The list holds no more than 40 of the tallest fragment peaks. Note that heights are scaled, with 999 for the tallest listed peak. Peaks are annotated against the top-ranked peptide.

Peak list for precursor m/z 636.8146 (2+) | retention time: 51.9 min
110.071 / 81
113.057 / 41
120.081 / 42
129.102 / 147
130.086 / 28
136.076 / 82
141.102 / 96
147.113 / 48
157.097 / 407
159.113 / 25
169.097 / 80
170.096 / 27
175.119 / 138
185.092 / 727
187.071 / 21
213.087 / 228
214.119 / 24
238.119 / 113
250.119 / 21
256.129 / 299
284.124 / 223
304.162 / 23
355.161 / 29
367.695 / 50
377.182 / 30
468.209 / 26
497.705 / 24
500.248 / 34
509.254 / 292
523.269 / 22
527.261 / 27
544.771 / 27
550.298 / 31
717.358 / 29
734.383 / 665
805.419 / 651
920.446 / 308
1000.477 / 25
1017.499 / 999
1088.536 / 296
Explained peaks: 175.12 [y1+ +R], 304.16 [y2+ +E], 550.30 [y4+ +FV], 734.38 [y6+ +PS], 367.70 [y6++], 805.42 [y7+ +A], 920.45 [y8+ +D], 1017.50 [y9+ +P], 509.25 [y9++], 1088.54 [y10+ +A], 544.77 [y10++], 185.09 [b2+ +SP], 256.13 [b3+ +A], 468.21 [b5+ +PD], 717.36 [y6-NH3+], 1000.48 [y9-NH3+], 500.25 [y9-H2O++], 238.12 [b3-H2O+], 157.10 [a2+], 141.10 [internal PA-CO], 169.10 [internal PA], 187.07 [internal DA], 213.09 [internal PD], 284.12 [internal APD], 355.16 [internal APDA], 120.08 [imm(F)]
Peptide: SPAPDAPSFVER (0.99)
Mods: none
Elemental formula: C56H85N15O19
Precursor mass error: +0.0 ppm
Explained intensity: 90%
Backbone bonds with an ion: 8 of 11
Neutral mass: 1271.615 Da

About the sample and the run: The sample was digested using trypsin. Recorded with HCD fragmentation (instrument: Orbitrap Exploris 480).